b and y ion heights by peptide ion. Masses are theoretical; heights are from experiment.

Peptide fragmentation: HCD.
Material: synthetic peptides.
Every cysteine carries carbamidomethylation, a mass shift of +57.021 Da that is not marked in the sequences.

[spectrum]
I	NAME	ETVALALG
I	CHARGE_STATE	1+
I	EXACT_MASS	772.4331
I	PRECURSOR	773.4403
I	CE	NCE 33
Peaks
189.123 : 31.0 y2
231.098 : 15.0 b2
330.166 : 46.0 b3
401.203 : 100.0 b4
514.287 : 21.0 b5
585.324 : 41.0 b6

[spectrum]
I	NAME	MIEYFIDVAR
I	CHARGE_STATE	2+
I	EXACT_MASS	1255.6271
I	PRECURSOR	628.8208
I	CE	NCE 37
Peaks
175.119 : 31.0 y1
245.132 : 41.0 b2
246.156 : 8.0 y2
345.224 : 62.0 y3
374.174 : 17.0 b3
460.251 : 27.0 y4
573.336 : 32.0 y5
720.404 : 57.0 y6
883.467 : 72.0 y7
1012.510 : 100.0 y8
1125.594 : 11.0 y9

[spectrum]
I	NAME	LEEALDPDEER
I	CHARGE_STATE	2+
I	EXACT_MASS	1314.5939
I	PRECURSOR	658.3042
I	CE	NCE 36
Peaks
175.119 : 8.0 y1
243.134 : 26.0 b2
304.162 : 11.0 y2
323.146 : 3.0 y5^2
372.177 : 8.0 b3
433.204 : 17.0 y3
443.214 : 4.0 b4
548.231 : 3.0 y4
645.284 : 100.0 y5
760.311 : 11.0 y6
873.395 : 9.0 y7
944.432 : 10.0 y8
1073.475 : 11.0 y9
1202.517 : 2.0 y10

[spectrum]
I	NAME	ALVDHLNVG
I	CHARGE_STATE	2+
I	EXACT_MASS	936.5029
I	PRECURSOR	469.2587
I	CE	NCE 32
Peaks
175.108 : 33.0 y2
185.128 : 77.0 b2
284.197 : 3.0 b3
289.151 : 2.0 y3
399.224 : 1.0 b4
402.235 : 3.0 y4
536.283 : 27.0 b5
539.294 : 13.0 y5
649.367 : 46.0 b6
654.321 : 14.0 y6
753.389 : 43.0 y7
763.410 : 100.0 b7
862.478 : 1.0 b8
866.473 : 4.0 y8

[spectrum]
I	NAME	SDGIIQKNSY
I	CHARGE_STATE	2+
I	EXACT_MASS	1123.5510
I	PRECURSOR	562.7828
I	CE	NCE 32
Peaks
182.081 : 27.0 y1
203.066 : 37.0 b2
260.088 : 100.0 b3
269.113 : 14.0 y2
373.172 : 30.0 b4
376.701 : 5.0 y6^2
383.156 : 4.0 y3
472.246 : 2.0 b9^2
486.256 : 5.0 b5
511.251 : 50.0 y4
614.314 : 2.0 b6
639.310 : 29.0 y5
742.409 : 3.0 b7
752.394 : 47.0 y6
856.452 : 8.0 b8
922.499 : 7.0 y8
943.484 : 5.0 b9

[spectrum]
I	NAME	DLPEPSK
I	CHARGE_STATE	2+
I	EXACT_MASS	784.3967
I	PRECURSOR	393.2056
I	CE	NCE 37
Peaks
147.113 : 19.0 y1
229.118 : 3.0 b2
234.145 : 37.0 y2
279.150 : 7.0 y5^2
331.198 : 100.0 y3
460.240 : 4.0 y4
557.293 : 12.0 y5

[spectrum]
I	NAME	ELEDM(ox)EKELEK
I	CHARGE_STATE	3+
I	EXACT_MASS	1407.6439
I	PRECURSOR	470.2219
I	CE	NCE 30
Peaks
147.113 : 69.8 y1
243.134 : 7.9 b2
276.155 : 15.9 y2
389.239 : 22.2 y3
461.731 : 44.4 y7^2
518.282 : 22.2 y4
519.245 : 100.0 y8^2
567.255 : 1.6 b9^2
583.766 : 85.7 y9^2
640.308 : 9.5 y10^2
646.377 : 15.9 y5
775.420 : 22.2 y6
891.376 : 6.3 b7
1020.419 : 6.3 b8

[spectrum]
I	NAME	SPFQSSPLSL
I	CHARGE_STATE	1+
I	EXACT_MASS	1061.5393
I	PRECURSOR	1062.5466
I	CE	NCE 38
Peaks
132.102 : 2.0 y1
185.092 : 100.0 b2
219.134 : 20.0 y2
332.160 : 75.0 b3
332.218 : 6.0 y3
429.271 : 29.0 y4
460.219 : 55.0 b4
516.303 : 5.0 y5
547.251 : 12.0 b5
634.283 : 3.0 b6

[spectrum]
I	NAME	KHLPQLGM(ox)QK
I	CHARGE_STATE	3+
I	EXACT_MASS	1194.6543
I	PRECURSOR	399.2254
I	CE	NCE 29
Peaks
147.113 : 39.1 y1
238.653 : 4.3 b4^2
266.161 : 19.6 b2
275.171 : 15.2 y2
296.660 : 4.3 y5^2
302.682 : 6.5 b5^2
379.245 : 41.3 b3
387.735 : 17.4 b7^2
409.215 : 23.9 y7^2
422.207 : 6.5 y3
461.252 : 13.0 b8^2
476.298 : 4.3 b4
479.228 : 100.0 y4
592.312 : 52.2 y5
604.357 : 15.2 b5
720.371 : 4.3 y6
774.462 : 13.0 b7